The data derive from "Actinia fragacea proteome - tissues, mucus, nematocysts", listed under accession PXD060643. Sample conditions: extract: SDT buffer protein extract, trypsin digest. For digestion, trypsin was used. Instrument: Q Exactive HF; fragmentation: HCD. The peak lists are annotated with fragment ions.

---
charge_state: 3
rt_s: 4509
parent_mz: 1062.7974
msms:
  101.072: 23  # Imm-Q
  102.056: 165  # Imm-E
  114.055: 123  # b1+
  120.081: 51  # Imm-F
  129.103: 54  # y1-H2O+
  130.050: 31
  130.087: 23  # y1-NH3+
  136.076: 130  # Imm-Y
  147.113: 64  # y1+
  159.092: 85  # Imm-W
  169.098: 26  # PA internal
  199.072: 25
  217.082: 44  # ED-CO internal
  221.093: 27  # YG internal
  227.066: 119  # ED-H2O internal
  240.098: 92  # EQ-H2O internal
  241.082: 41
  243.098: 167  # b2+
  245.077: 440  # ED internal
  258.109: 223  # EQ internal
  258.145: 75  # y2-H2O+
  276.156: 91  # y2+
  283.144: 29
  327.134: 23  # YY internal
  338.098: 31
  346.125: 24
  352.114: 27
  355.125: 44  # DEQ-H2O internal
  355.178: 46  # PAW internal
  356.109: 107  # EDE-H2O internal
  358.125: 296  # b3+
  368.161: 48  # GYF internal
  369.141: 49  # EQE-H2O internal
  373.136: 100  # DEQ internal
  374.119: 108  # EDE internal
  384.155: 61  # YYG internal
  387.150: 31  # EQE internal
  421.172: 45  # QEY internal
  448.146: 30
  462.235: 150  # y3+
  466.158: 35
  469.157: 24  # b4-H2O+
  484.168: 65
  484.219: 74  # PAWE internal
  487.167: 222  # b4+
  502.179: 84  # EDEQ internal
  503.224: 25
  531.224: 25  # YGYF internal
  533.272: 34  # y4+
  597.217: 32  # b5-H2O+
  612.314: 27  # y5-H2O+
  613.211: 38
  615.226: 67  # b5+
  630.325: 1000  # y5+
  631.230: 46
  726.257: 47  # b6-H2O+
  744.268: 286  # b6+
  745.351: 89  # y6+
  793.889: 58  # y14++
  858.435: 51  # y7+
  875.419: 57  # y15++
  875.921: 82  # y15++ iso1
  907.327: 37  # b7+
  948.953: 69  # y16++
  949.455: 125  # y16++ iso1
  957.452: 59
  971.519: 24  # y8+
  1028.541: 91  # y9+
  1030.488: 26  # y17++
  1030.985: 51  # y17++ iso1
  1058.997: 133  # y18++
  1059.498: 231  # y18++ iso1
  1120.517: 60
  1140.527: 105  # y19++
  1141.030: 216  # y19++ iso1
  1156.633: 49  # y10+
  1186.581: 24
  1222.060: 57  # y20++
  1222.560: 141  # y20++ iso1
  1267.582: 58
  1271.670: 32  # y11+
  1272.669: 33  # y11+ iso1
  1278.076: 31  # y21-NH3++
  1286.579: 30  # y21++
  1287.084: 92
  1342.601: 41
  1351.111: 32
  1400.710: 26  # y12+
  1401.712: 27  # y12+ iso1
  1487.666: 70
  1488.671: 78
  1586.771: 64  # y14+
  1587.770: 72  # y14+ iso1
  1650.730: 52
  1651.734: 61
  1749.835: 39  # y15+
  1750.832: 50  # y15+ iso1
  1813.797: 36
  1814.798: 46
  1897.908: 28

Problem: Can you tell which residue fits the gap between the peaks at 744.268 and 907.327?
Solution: The two peaks differ by 163.059; this matches tyrosine (Y), residue mass 163.063.

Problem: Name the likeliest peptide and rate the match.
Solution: (ac)-AEDEQEYYGYFYGEEDKGLLDPAWEK (0.99)

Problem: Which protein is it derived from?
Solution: Alpha-actinin-1-like (LOC116297027, A0A6P8HXB0, Actinia tenebrosa), residues 2 to 27.

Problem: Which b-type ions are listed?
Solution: b1, b2, b3, b4, b5, b6 and b7.

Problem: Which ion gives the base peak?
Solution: That peak, m/z 630.325, is y5+: the last 5 residues (PAWEK), charge 1+.